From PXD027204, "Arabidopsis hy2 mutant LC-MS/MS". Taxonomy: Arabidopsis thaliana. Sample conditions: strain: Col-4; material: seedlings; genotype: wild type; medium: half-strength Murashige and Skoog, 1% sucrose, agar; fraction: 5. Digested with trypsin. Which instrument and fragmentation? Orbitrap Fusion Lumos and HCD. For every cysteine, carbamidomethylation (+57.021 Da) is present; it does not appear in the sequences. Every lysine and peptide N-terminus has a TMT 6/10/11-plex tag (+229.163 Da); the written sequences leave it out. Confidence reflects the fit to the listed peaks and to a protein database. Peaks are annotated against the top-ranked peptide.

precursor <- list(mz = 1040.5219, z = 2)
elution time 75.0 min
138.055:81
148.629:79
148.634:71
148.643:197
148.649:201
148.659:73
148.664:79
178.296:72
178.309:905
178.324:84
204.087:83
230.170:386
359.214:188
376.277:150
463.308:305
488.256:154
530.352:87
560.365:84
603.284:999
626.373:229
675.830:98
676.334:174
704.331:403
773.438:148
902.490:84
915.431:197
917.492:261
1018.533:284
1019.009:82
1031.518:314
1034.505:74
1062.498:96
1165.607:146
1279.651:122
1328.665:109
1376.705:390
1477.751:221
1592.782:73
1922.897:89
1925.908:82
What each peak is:
376.277,y(1) +K
463.308,y(2) +S
626.373,y(3) +Y
773.438,y(4) +F
917.492,y(6) +GS
1018.533,y(7) +T
1165.607,y(8) +F
1279.651,y(9) +N
1376.705,y(10) +P
1477.751,y(11) +T
1592.782,y(12) +D
359.214,b(1) +E
488.256,b(2) +E
603.284,b(3) +D
704.331,b(4) +T
915.431,b(6) +PN
1062.498,b(7) +F
676.334,a(4)
1034.505,a(7)
1031.518,prec-H2O^2+
230.170,whole tag
Suggested sequence: EEDTPNFTGSFYSK
How sure: 99%
Competing matches: none close
Mods: only the fixed ones; Chemical formula: C88[13C]8H140N18[15N]2O31; Backbone bonds with an ion: 12 of 13; Stretches of unproven order: G9-S10